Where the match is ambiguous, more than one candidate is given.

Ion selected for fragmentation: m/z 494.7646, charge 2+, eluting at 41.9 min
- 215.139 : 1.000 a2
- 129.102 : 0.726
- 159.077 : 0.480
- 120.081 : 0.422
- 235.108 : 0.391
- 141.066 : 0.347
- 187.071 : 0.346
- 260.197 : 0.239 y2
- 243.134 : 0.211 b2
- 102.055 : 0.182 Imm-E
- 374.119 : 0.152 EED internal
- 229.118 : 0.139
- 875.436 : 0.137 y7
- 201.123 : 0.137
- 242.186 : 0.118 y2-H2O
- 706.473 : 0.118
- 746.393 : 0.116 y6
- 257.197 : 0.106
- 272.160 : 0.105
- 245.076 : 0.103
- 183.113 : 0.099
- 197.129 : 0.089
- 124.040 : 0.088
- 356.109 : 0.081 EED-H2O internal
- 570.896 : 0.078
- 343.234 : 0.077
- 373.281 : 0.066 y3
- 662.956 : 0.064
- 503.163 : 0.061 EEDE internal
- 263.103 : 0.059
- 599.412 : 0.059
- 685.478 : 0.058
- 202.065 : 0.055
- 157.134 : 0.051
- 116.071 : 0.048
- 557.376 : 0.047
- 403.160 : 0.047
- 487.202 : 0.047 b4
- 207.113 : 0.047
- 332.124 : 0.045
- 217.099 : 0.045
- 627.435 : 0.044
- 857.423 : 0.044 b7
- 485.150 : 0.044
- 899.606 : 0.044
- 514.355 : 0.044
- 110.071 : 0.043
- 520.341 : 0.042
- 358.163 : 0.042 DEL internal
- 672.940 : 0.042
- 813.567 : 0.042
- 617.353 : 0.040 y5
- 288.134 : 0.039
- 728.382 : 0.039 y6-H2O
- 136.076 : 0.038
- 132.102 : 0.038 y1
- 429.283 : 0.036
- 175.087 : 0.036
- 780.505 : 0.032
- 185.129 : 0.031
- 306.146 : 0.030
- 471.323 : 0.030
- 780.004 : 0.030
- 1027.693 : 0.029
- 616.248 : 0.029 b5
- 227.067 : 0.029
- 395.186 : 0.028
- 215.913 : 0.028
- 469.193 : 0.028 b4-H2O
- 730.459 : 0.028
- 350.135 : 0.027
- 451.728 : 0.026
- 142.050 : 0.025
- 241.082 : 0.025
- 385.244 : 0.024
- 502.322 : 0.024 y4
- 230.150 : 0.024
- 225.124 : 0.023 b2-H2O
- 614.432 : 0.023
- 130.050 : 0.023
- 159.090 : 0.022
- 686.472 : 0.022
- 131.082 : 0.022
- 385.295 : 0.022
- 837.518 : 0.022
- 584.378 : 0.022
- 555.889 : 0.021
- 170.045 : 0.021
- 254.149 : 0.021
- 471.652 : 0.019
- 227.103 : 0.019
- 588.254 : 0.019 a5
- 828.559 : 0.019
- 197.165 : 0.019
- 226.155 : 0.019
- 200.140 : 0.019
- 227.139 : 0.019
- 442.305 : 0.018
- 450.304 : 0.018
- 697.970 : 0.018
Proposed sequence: IEEDELKL (firm)
PTMs: none | Molecular formula: C43H73N9O17 | Precursor mass error: +2.2 ppm | Share of listed intensity explained: 32% | Bonds covered: 7 of 7 | Observed mass: 987.515 Da

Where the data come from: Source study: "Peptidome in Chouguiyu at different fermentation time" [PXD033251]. The sample is from Siniperca chuatsi. Conditions of this sample: material: fermented fish (Chouguiyu); treatment: spontaneous fermentation; time: 8 days fermentation; extract: peptide extract (0.01 M HCl, ethanol deproteinised). Enzyme: none (no digestion step). Spectra were recorded on Q Exactive HF using HCD fragmentation.